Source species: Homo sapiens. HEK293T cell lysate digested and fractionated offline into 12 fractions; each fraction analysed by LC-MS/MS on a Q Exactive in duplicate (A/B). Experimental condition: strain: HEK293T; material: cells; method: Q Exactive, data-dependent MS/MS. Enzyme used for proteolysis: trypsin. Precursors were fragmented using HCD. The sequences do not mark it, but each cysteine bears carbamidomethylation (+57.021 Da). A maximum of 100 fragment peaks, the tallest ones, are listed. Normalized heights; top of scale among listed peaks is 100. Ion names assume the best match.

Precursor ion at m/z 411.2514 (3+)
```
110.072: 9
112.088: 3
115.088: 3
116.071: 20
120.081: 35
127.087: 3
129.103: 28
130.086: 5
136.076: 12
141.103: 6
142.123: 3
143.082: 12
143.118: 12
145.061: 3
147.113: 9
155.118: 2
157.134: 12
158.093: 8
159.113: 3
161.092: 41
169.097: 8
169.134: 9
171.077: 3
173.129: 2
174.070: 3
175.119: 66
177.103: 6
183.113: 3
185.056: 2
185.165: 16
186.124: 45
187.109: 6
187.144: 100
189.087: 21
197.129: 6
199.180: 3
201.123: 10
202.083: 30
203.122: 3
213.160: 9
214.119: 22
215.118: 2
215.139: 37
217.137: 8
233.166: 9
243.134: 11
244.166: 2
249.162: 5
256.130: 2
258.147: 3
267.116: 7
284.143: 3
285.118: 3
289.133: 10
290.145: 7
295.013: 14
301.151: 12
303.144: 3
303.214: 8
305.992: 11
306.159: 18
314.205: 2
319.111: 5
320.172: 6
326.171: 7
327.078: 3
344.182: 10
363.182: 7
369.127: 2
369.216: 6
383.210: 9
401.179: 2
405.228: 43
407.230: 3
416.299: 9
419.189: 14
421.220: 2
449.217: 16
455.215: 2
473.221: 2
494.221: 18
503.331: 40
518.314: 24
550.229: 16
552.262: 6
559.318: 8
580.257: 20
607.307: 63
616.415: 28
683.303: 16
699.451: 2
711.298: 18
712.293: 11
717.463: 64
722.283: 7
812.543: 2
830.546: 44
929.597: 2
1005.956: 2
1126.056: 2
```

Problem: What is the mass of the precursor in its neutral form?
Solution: 1230.732 Da, i.e. (m/z − 1.00728) × 3.

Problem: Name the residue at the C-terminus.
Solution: That is arginine (R).

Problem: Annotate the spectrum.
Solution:
y1 +R	175.119
y2 +K	303.214
y3 +L	416.299
y4 +S	503.331
y5 +L	616.415
y6 +T	717.463
y7 +L	830.546
b2 +TS	189.087
y1-NH3	158.093
y6-H2O	699.451
y7-H2O	812.543
b2-H2O	171.077
b3-H2O	285.118
a2	161.092
int SNV	301.151
int VLT	314.205
imm(R-NH3)	112.088

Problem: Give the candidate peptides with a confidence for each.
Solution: TSNVLTLSLKR (confidence 99%)

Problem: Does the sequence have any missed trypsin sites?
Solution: 1, after K10.